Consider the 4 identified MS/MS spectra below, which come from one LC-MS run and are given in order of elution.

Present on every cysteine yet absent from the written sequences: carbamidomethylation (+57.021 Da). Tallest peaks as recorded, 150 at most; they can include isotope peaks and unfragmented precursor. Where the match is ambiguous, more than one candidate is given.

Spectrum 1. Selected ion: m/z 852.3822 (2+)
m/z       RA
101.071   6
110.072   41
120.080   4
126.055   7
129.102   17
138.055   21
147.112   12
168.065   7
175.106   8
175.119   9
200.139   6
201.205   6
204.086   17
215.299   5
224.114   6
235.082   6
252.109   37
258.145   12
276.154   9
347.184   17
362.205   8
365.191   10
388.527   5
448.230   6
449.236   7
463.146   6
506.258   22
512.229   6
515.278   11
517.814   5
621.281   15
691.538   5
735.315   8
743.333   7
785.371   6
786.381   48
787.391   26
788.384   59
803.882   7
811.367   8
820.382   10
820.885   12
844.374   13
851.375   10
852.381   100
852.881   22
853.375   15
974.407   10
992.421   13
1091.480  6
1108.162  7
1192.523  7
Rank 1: HNLM(+15.99)TVEQNN(+0.98)GSSQK - near certain, 98%
Peak identities: 852.381 precursor++, 110.072 immonium H, 252.109 b2, 506.258 y5, 852.881 precursor++ M+1, 129.102 y1-H2O, 347.184 b3-H2O, 853.375 precursor++ M+2, 621.281 y6, 992.421 y9, 258.145 y2-NH3, 820.885 precursor-CH4SO++ M+1, 147.112 y1, 974.407 y9-H2O, 365.191 b3, 820.382 precursor-CH4SO++, 362.205 y3, 735.315 y7, 1192.523 y11, 449.236 y4, 1091.480 y10, 512.229 b4, 235.082 b2-NH3, 101.071 immonium Q, 224.114 a2, 448.230 b4-CH4SO

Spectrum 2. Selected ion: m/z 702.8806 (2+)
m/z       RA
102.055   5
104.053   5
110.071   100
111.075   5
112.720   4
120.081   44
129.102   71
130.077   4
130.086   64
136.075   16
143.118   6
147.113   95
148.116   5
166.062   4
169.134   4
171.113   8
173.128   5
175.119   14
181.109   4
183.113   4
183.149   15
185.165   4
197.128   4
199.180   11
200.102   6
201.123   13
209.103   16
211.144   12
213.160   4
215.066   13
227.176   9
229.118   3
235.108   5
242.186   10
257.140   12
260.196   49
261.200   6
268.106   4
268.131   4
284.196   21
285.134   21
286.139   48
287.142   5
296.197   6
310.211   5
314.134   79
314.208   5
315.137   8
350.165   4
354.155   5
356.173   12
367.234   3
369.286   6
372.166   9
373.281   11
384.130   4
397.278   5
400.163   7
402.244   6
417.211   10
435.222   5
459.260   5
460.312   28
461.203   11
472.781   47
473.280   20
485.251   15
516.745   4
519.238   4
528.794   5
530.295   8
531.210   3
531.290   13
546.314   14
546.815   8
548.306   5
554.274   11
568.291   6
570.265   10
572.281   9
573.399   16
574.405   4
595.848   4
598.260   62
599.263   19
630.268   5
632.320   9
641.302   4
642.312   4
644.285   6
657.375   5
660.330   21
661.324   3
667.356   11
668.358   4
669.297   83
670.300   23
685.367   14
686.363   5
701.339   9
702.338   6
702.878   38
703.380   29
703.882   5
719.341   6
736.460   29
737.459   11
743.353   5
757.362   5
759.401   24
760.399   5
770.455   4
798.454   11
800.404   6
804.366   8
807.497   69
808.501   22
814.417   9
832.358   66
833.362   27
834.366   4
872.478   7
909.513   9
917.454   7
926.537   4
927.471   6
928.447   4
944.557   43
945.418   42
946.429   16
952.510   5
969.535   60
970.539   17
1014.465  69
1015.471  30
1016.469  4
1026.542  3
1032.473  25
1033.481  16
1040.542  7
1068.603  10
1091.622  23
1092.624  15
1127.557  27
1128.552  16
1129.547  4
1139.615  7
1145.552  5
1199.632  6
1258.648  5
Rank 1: (+27.99)-ADVFHAYLSLLK - very likely, 85% / other - long shot, 15%
Peak identities: 110.071 immonium H, 147.113 y1, 669.297 b6, 314.134 b3, 129.102 y1-H2O, 1014.465 b9-H2O, 807.497 y7, 832.358 b7, 130.086 y1-NH3, 598.260 b5, 260.196 y2, 286.139 a3, 472.781 y8++, 120.081 immonium F, 944.557 y8, 702.878 precursor++, 1015.471 b9-H2O M+1, 736.460 y6, 703.380 precursor++ M+1, 460.312 y4, 1127.557 b10-H2O, 833.362 b7 M+1, 1032.473 b9, 670.300 b6 M+1, 1091.622 y9, 808.501 y7 M+1, 285.134 internal FH, 473.280 y8++ M+1, 599.263 b5 M+1, 209.103 internal HA, 136.075 immonium Y, 1033.481 b9 M+1, 1128.552 b10-H2O M+1, 573.399 y5, 485.251 internal HAYL, 1092.624 y9 M+1, 546.314 y9++, 215.066 b2, 201.123 internal LS, 356.173 internal FHA, 257.140 internal FH-CO, 461.203 b4, 737.459 y6 M+1, 199.180 internal LL-CO, 373.281 y3, 570.265 a5, 242.186 y2-H2O, 372.166 internal HAY, 227.176 internal LL, 804.366 a7, 546.815 y9++ M+1, 315.137 b3 M+1, 261.200 y2 M+1, 296.197 internal LSL-H2O, 148.116 y1 M+1, 435.222 internal AYLS, 173.128 internal LS-CO, 314.208 internal LSL, 1258.648 b11, 111.075 immonium H M+1, 703.882 precursor++ M+2, 235.108 internal AY, 1145.552 b10, 287.142 a3 M+1, 641.302 a6, 1016.469 b9-H2O M+2, 595.848 y10++, 834.366 b7 M+2, 519.238 internal FHAY, 183.113 internal LS-H2O, 926.537 y8-H2O, 181.109 internal HA-CO, 642.312 a6 M+1, 1129.547 b10-H2O M+2, 574.405 y5 M+1, 516.745 b9++

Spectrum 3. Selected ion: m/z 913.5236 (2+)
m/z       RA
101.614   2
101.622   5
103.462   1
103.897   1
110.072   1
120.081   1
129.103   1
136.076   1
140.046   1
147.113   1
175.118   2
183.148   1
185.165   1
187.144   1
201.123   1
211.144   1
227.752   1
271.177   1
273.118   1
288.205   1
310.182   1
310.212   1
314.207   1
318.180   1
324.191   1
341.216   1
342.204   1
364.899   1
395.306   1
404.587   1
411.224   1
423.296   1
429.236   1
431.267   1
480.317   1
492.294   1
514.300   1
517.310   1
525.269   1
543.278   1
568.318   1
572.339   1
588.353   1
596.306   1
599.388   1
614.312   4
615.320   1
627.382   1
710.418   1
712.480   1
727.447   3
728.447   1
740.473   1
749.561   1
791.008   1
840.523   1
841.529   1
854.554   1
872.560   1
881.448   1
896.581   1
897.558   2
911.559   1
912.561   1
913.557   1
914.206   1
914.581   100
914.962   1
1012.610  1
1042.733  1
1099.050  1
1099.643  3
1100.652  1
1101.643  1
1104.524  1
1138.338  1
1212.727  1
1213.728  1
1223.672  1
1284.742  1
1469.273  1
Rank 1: (+27.99)-LSLSNAISTALPLTQLR - very likely, 90%
Peak identities: 614.312 b6, 727.447 y6, 1099.643 y10, 175.118 y1, 840.523 y7, 1100.652 y10 M+1, 1212.727 y11, 342.204 b3, 615.320 b6 M+1, 525.269 b5-H2O, 728.447 y6 M+1, 429.236 b4, 1012.610 y9, 911.559 y8, 1213.728 y11 M+1, 211.144 internal LP, 324.191 b3-H2O, 913.557 y8 M+2, 273.118 internal SNA, 912.561 y8 M+1, 411.224 b4-H2O, 201.123 a2, 543.278 b5, 314.207 a3, 596.306 b6-H2O, 517.310 y4, 710.418 y6-NH3, 271.177 y2-NH3, 841.529 y7 M+1, 288.205 y2, 183.148 internal LP-CO

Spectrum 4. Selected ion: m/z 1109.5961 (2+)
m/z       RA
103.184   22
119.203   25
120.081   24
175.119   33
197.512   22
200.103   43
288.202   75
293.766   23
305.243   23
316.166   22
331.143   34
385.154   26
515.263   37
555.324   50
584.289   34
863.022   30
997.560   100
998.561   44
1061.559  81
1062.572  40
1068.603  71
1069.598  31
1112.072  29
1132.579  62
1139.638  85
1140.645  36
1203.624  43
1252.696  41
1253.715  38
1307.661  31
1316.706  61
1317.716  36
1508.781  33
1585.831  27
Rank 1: AQMALWTVLAAPLLM(+15.99)STDLR as its M+1 isotope - very likely, 90%
Peak identities: 997.560 y9-CH4SO, 1139.638 y11-CH4SO, 1061.559 y9, 288.202 y2, 1068.603 y10-CH4SO, 1316.706 y12, 998.561 y9-CH4SO M+1, 200.103 b2, 1203.624 y11, 1062.572 y9 M+1, 515.263 b5, 1317.716 y12 M+1, 1140.645 y11-CH4SO M+1, 331.143 b3, 175.119 y1, 1069.598 y10-CH4SO M+1, 385.154 b4-NH3, 316.166 internal MAL

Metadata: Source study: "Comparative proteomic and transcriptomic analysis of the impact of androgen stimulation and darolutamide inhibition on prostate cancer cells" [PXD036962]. organism=Homo sapiens. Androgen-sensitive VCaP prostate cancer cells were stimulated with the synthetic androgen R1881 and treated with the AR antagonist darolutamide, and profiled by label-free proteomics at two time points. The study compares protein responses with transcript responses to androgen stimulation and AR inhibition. Conditions of this sample: strain: VCaP; material: prostate cancer cell line. Proteins were digested with trypsin. Tandem mass spectra were obtained on Q Exactive Plus by means of HCD fragmentation.